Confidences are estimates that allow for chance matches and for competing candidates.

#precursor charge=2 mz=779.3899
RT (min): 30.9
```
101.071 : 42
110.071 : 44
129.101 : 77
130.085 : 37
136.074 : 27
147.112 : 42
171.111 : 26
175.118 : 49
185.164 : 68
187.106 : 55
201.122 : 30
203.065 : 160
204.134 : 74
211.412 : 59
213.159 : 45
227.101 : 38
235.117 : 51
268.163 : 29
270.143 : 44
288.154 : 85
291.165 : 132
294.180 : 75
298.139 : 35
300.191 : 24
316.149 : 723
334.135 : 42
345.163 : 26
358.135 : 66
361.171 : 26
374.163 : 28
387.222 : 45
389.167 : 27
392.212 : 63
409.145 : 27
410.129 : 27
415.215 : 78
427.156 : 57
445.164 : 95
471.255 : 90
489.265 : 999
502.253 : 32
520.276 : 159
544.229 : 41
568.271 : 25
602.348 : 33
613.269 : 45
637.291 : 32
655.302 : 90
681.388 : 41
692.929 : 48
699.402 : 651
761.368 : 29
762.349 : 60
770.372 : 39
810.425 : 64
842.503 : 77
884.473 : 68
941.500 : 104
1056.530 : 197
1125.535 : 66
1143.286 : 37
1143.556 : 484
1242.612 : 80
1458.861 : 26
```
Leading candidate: SDIVSN[+0.9840]GGQPLPTSGK
Assignment confidence: 0.99
Alternative assignments: none found
PTMs: deamidation on N6
Molecular formula: C65H108N18O26
Calculated mass: 1556.7682 Da
Error: -1.9 ppm
Share of listed intensity explained: 73%
Cleavages seen: 13 of 15
Peak assignments:
- y1, 147.112
- y2, 204.134
- y3, 291.165
- y4, 392.212
- y5, 489.265
- y6, 602.348
- y7, 699.402
- y9, 884.473
- y10, 941.500
- y10(2+), 471.255
- y11, 1056.530
- y12, 1143.556
- b2, 203.065
- b3, 316.149
- b4, 415.215
- b5, 502.253
- y1-18, 129.101
- y1-17, 130.085
- y2-17, 187.106
- y7-18, 681.388
- y8-17, 810.425
- b3-18, 298.139
- a3, 288.154
- a4, 387.222
- internal IV-28, 185.164
- internal IV, 213.159
- internal IVS, 300.191
- internal N[+0.9840]GGQ, 358.135
- immonium Q, 101.071

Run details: The protein sample was treated with trypsin for digestion. Measurements were performed with Q Exactive HF-X as the instrument.